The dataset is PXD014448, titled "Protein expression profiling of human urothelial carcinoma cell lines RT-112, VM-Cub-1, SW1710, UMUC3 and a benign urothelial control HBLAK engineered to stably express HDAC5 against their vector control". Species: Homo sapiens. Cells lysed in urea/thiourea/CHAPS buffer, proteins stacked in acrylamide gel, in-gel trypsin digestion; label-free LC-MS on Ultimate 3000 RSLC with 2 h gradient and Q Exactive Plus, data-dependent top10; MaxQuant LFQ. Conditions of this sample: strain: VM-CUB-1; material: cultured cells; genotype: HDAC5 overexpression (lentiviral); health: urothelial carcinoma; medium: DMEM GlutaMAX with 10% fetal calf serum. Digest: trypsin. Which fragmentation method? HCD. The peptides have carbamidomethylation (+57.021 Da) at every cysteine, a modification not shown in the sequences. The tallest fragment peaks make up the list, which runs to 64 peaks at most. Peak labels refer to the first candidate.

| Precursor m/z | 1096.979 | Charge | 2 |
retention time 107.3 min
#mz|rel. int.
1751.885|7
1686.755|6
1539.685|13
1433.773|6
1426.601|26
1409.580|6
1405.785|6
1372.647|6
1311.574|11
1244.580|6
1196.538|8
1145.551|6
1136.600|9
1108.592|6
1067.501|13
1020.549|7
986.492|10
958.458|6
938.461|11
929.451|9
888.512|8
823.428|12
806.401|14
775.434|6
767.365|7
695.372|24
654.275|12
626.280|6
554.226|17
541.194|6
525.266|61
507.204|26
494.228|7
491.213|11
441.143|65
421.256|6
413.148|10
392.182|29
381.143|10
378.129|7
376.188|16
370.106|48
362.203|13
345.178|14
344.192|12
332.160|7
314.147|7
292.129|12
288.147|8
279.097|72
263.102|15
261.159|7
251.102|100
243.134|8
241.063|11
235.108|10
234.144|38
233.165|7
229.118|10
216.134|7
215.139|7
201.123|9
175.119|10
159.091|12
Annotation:
  234.144 y2 +SK
  362.203 y3 +Q
  525.266 y4 +Y
  695.372 y6 +GI
  823.428 y7 +Q
  938.461 y8 +D
  1067.501 y9 +E
  1196.538 y10 +E
  1311.574 y11 +D
  1426.601 y12 +D
  1539.685 y13 +L
  1686.755 y14 +F
  279.097 b2 +DY
  392.182 b3 +L
  507.204 b4 +D
  654.275 b5 +F
  767.365 b6 +L
  216.134 y2-H2O
  344.192 y3-H2O
  345.178 y3-NH3
  806.401 y7-NH3
  1409.580 y12-NH3
  251.102 a2
  626.280 a5
  201.123 int LD-CO
  229.118 int LD
  233.165 int FL-CO
  235.108 int DF-CO
  261.159 int FL
  263.102 int DF
  292.129 int YQ
  376.188 int LDF
  491.213 int DFLD
Matches:
  DYLDFLDDEEDQGIYQSK	0.99
Modified residues: none
Molecular formula: C96H137N21O38
Theoretical neutral mass: 2191.9433 Da
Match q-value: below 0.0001
Observed mass: 2191.943 Da
Residues the ladder does not order: D1-Y2, G13-I14, S17-K18